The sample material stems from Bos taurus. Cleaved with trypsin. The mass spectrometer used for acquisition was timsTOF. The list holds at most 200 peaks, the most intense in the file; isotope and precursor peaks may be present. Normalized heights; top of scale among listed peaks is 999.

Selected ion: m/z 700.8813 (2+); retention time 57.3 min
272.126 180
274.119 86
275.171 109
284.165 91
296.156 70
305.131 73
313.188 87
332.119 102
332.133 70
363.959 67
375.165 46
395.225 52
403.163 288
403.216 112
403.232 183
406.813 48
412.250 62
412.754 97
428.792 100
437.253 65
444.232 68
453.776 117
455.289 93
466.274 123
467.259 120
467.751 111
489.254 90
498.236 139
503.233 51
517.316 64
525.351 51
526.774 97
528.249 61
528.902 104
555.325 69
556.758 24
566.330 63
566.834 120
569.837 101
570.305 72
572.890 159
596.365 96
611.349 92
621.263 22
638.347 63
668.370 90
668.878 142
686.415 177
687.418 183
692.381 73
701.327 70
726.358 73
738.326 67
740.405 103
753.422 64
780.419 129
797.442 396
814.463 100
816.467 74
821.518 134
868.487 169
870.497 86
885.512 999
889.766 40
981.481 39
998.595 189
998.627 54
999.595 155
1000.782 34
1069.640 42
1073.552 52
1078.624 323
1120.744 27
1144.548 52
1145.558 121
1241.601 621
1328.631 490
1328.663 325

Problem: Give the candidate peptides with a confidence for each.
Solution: MAEAIAQGLIQAGK - 99%

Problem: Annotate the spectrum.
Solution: 275.171 [y3] | 403.232 [y4] | 686.415 [y7] | 814.463 [y8] | 885.512 [y9] | 998.595 [y10] | 1069.640 [y11] | 332.133 [b3] | 403.163 [b4] | 797.442 [y8-NH3] | 868.487 [y9-NH3] | 498.236 [b5-H2O] | 692.381 [prec-NH3++] | 313.188 [IAQ internal] | 999.595 [y10 iso1]

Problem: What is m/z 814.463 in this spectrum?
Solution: Peak m/z 814.463 -> y8: the last 8 residues (QGLIQAGK), charge 1+.